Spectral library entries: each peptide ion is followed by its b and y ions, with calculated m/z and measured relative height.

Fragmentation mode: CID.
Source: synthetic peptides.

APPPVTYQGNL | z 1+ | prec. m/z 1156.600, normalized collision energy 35
363.203 2 b4
431.225 1 y4
462.271 4 b5
563.319 2 b6
594.288 1 y5
695.336 2 y6
726.382 6 b7
794.404 1 y7
854.441 16 b8
891.457 5 y8
911.462 4 b9
988.510 100 y9
1025.505 11 b10
1085.563 18 y10

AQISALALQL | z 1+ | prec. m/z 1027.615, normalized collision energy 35
313.187 1 b3
373.245 1 y3
400.219 1 b4
444.282 1 y4
471.256 2 b5
557.366 3 y5
584.340 12 b6
628.403 2 y6
655.377 41 b7
715.435 4 y7
768.461 100 b8
828.519 3 y8
896.520 70 b9
956.578 1 y9

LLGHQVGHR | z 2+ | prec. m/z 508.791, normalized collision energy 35
175.119 44 y1
211.132 1 b4++
227.175 3 b2
275.161 1 b5++
284.197 5 b3
298.667 1 y5++
312.178 10 y2
353.206 1 b7++
367.196 26 y6++
369.199 35 y3
395.707 100 y7++
421.256 22 b4
452.249 32 y8++
468.268 35 y4
549.314 16 b5
596.326 54 y5
648.383 27 b6
705.404 6 b7
733.385 5 y6
790.407 48 y7
842.463 79 b8
903.491 1 y8